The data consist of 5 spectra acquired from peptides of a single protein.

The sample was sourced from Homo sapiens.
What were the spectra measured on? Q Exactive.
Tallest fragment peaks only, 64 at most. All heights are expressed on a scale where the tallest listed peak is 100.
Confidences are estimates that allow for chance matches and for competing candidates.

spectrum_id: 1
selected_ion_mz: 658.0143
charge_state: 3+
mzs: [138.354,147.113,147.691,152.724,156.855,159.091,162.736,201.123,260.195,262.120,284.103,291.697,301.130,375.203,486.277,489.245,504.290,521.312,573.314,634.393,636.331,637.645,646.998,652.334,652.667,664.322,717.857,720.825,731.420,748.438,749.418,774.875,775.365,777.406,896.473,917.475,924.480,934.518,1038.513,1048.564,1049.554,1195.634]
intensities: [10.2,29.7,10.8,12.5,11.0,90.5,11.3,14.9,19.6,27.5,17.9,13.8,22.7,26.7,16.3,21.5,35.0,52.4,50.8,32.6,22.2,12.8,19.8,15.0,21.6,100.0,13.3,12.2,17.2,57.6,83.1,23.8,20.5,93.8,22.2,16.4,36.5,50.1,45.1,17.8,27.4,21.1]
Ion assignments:
y1 +K 147.113
y2 +I 260.195
y4 +NF 521.312
y5 +I 634.393
y6 +N 748.438
y7 +W 934.518
y8 +N 1048.564
y9 +F 1195.634
b4 504.290
b5 +C[+57.0215] 664.322
b6 +L 777.406
b7 +F 924.480
b8 +N 1038.513
y6-NH3 731.420
y7-NH3 917.475
b4-H2O 486.277
b11-NH3^2+ 717.857
b12-NH3^2+ 774.875
a5 636.331
a6 749.418
a7 896.473
precursor-NH3^3+ 652.334
int. LS 201.123
int. FN 262.120
int. NW 301.130
int. LFN 375.203
int. NINF 489.245
W immonium 159.091
precursor-NH3^3+ 13C 652.667
b12-NH3^2+ 13C 775.365
Putative peptide: RFLSC[+57.0215]LFNWNINFIK (confidence 99%)

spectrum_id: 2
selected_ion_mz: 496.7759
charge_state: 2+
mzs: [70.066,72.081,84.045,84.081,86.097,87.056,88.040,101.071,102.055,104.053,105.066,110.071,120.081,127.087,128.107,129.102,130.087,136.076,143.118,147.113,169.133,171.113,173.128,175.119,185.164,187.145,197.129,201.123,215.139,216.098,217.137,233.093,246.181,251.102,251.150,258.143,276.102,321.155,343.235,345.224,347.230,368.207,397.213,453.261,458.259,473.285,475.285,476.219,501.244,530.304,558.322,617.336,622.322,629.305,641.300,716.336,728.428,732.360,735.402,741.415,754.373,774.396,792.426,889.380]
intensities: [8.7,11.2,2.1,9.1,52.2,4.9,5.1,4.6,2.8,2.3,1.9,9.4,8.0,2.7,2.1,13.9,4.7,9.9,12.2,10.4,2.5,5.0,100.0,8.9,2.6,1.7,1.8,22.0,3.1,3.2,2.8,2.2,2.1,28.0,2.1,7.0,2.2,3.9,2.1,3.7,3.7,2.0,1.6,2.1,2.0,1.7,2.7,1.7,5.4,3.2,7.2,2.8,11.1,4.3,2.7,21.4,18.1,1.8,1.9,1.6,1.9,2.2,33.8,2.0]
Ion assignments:
y1 +K 147.113
y2 +V 246.181
y3 +T 347.230
y4 +Q 475.285
y5 +M[+15.9949] 622.322
y6 +I 735.402
y6^2+ 368.207
y7 +G 792.426
y8^2+ +L 453.261
b2 +SL 201.123
b3 +G 258.143
y1-H2O 129.102
y1-NH3 130.087
y4-NH3 458.259
y5-CH4SO 558.322
y7-CH4SO 728.428
a2 173.128
int. LG-CO 143.118
int. LG 171.113
int. M[+15.9949]Q 276.102
int. M[+15.9949]QTV 476.219
V immonium 72.081
Q-NH3 immonium 84.045
K-NH3 immonium 84.081
L/I immonium 86.097
Q immonium 101.071
M immonium 104.053
Putative peptide: SLGIM[+15.9949]QTVK (confidence 99%)

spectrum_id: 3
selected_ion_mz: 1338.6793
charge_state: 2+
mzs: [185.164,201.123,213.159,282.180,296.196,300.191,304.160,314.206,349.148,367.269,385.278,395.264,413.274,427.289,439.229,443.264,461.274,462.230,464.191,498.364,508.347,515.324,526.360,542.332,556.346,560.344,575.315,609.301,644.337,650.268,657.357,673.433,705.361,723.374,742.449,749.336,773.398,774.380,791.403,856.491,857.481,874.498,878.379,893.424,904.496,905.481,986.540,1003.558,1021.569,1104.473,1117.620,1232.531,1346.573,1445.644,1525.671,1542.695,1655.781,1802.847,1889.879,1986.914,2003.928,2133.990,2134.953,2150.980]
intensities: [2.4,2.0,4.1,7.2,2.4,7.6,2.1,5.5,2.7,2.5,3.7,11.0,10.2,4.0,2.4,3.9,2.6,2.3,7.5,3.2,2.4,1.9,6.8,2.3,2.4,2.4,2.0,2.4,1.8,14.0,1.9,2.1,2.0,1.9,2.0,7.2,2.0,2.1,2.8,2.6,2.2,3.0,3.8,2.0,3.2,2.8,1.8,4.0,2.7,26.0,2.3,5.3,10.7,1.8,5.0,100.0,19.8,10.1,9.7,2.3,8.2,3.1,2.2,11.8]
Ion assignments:
y2 +ER 304.160
y3 +C[+57.0215] 464.191
y4 +W 650.268
y5 +V 749.336
y6 +E 878.379
y8 +PE 1104.473
y9 +Q 1232.531
y10 +N 1346.573
y11 +V 1445.644
y12 +P 1542.695
y13 +L 1655.781
y14 +F 1802.847
y15 +S 1889.879
y16 +N 2003.928
y17 +F 2150.980
b2 +LV 213.159
b3 +S 300.191
b4 +L 413.274
b5 +I 526.360
b8 +FNS 874.498
b9 +F 1021.569
y12-NH3 1525.671
b3-H2O 282.180
b4-H2O 395.264
b5-H2O 508.347
b8-H2O 856.491
b8-NH3 857.481
b9-H2O 1003.558
b10-NH3 1117.620
a2 185.164
a4 385.278
a5 498.364
int. SL 201.123
int. SLI-H2O 296.196
int. SLI 314.206
int. FNS 349.148
int. PVNQ 439.229
int. SLIF 461.274
int. IFNS 462.230
Putative peptide: LVSLIFNSFLPVNQPEEVWC[+57.0215]ER (confidence 99%)

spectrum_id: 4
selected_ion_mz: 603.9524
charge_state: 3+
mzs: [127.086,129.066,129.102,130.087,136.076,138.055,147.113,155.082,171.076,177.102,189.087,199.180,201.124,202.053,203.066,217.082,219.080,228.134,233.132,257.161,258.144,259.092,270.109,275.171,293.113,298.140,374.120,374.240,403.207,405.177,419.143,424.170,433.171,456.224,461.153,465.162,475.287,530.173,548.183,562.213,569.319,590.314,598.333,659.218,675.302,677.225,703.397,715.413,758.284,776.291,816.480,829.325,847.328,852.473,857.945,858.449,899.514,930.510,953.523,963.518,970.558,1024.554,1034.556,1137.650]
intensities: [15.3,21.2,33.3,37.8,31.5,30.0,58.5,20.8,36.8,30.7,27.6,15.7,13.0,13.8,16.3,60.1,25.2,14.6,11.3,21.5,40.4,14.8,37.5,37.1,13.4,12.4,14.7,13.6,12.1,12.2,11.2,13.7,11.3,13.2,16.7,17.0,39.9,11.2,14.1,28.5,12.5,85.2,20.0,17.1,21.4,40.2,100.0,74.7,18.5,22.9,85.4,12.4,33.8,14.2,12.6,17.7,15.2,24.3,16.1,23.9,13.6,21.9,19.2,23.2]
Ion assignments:
y1 +K 147.113
y2 +Q 275.171
y3 +V 374.240
y4 +T 475.287
y5 +D 590.314
y6 +L 703.397
y7 +L 816.480
y8 +M[+15.9949] 963.518
y9 +A 1034.556
b2 +TD 217.082
b4 +SD 419.143
b5 +E 548.183
b6 +E 677.225
b7 +V 776.291
b8 +A 847.328
y1-H2O 129.102
y1-NH3 130.087
y2-H2O 257.161
y2-NH3 258.144
y8-CH4SO 899.514
y9-CH4SO 970.558
b5-H2O 530.173
b6-H2O 659.218
b7-H2O 758.284
b8-H2O 829.325
a2 189.087
int. TV 201.124
int. DS 203.066
int. AM[+15.9949] 219.080
int. VQ 228.134
int. EE 259.092
int. DEE 374.120
int. SDEE 461.153
Putative peptide: TDSDEEVAM[+15.9949]LLDTVQK (confidence 99%)

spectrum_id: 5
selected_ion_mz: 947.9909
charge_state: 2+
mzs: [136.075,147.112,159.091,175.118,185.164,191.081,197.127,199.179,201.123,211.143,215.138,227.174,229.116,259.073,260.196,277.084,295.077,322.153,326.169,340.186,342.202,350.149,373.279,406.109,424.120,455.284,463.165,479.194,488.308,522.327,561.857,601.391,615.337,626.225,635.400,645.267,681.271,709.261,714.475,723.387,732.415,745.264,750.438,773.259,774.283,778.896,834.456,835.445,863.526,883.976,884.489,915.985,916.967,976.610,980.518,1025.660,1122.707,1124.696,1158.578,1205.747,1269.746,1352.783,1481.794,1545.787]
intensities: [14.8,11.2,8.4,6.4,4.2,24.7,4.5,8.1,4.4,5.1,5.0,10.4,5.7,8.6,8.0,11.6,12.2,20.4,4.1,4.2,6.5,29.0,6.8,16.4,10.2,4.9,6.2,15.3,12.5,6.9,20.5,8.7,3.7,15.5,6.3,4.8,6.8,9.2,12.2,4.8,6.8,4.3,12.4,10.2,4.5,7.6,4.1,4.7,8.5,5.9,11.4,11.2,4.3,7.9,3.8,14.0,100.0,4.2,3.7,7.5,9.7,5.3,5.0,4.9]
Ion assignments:
y1 +K 147.112
y2 +L 260.196
y3 +L 373.279
y4 +D 488.308
y5 +I 601.391
y6 +L 714.475
y9 +PTI 1025.660
y10 +P 1122.707
y10^2+ 561.857
y11 +M[+15.9949] 1269.746
b2 +YW 350.149
b3 +E 479.194
b4 +M[+15.9949] 626.225
b5 +M[+15.9949] 773.259
y11-CH4SO 1205.747
y12-CH4SO 1352.783
b5-CH4SO 709.261
a2 322.153
a5 745.264
precursor-CH4SO^2+ 915.985
int. TI-H2O 197.127
int. IL-CO 199.179
int. ID-CO 201.123
int. TI 215.138
int. IL 227.174
int. ID 229.116
int. EM[+15.9949]-H2O 259.073
int. EM[+15.9949] 277.084
int. M[+15.9949]M[+15.9949] 295.077
int. LID 342.202
int. EM[+15.9949]M[+15.9949]-H2O 406.109
int. EM[+15.9949]M[+15.9949] 424.120
int. ILID 455.284
int. WEM[+15.9949] 463.165
int. PPTIL 522.327
Y immonium 136.075
W immonium 159.091
Putative peptide: YWEM[+15.9949]M[+15.9949]PPTILIDLLK (confidence 99%)

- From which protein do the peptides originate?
  Condensin-2 complex subunit G2 (NCAPG2, Q86XI2).

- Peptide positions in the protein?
  RFLSCLFNWNINFIK (227-241), YWEMMPPTILIDLLK (407-421), LVSLIFNSFLPVNQPEEVWCER (518-539), SLGIMQTVK (909-917), TDSDEEVAMLLDTVQK (941-956).

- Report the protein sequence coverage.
  Of 1143 residues, they cover 77 (7%).